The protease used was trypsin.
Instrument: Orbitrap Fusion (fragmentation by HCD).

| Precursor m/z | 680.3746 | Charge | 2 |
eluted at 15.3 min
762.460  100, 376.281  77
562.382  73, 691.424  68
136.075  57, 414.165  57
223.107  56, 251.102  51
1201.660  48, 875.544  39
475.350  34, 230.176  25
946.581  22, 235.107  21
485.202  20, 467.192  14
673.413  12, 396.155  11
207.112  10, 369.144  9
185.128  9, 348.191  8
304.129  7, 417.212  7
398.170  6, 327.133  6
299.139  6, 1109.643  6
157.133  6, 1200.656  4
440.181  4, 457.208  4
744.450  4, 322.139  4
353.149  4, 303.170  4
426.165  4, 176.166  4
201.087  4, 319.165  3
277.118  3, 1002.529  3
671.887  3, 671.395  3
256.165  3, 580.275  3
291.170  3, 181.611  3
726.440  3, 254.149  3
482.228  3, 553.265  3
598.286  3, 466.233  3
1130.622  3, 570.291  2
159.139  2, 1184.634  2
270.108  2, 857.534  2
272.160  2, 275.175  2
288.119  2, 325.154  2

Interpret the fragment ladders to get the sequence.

The neutral mass of the precursor (m/z 680.3746, 2+) is 1358.735 Da.

From the C-terminus, the y series, with water plus one proton (19.018) as its origin:
y1 376.281: +357.263 = K(+229.16)
y2 475.350: +99.069 = V
y3 562.382: +87.032 = S
y4 691.424: +129.042 = E
y5 762.460: +71.036 = A
y6 875.544: +113.084 = L/I
y7 946.581: +71.037 = A
y8 1109.643: +163.062 = Y
Interval from the last y ion to the full peptide (MH+): 250.10 = a gap consistent with S + Y

Starting from a proton (1.007), the b series reads from the N-terminus:
b2 251.102: +250.095 = a gap consistent with S + Y
b3 414.165: +163.063 = Y
b4 485.202: +71.037 = A
b5 598.286: +113.084 = L/I

From these steps alone: [gap 250.095]YALAESVK(+229.16). I and L are not distinguished.

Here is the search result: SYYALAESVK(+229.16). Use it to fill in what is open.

SY accounts for the 250.095 gap (calc. 250.095).
Whole peptide: calculated 1358.728 Da, measured 1358.735.

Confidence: 99%
Annotation: Imm-Y (136.075) | int AL-CO (157.133) | int AL (185.128) | int AE (201.087) | int YA-CO (207.112) | a2 (223.107) | int YA (235.107) | b2 (251.102) | int ALA (256.165) | int AES-H2O (270.108) | int AES (288.119) | int YY-CO (299.139) | int YY (327.133) | int YAL (348.191) | y1 (376.281) | b3-H2O (396.155) | int YYA (398.170) | b3 (414.165) | a4 (457.208) | b4-H2O (467.192) | y2 (475.350) | b4 (485.202) | y3 (562.382) | a5 (570.291) | b5-H2O (580.275) | b5 (598.286) | y4-H2O (673.413) | y4 (691.424) | y5-H2O (744.450) | y5 (762.460) | y6-H2O (857.534) | y6 (875.544) | y7 (946.581) | y8 (1109.643)